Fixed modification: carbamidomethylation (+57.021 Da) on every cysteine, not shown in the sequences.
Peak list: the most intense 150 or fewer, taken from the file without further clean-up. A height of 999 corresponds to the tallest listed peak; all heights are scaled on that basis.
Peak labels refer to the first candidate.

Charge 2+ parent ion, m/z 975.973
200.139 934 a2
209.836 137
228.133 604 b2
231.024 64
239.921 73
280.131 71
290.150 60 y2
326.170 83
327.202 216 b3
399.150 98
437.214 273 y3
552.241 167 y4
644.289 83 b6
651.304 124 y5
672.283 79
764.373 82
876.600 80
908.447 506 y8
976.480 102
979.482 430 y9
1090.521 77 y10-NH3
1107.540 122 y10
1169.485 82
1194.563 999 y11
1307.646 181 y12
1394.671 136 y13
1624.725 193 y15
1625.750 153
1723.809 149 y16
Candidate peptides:
1) NIVDDSISQAGSLVDFDR: very high
Modified residues: none
Elemental formula: C82H131N23O32
Monoisotopic mass: 1949.9330 Da
Matched intensity: 83%
Bonds covered: 12 of 17
From protein: Alanine--tRNA ligase (alaS, B1XP68)
Residues: 574-591
Observed mass: 1949.931 Da
Residues the ladder does not order: N1-I2, G11-L13, D17-R18

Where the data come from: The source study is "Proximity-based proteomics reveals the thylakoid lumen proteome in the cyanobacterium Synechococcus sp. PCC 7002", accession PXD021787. The study's record names Synechococcus sp. and Picosynechococcus sp. PCC 7002. Sample details: strain: PCC 7002; material: cells; medium: A+ medium, 37 °C, continuous light; treatment: biotin-phenol 2.5 mM 30 min then H2O2 10 mM 1 min (APEX2 labelling); extract: streptavidin enrichment of biotinylated proteins, on-bead trypsin digest. The protein sample was treated with trypsin for digestion. These spectra were measured on Q Exactive HF-X. Fragments with a clear isotope pattern were recalculated as singly charged ions.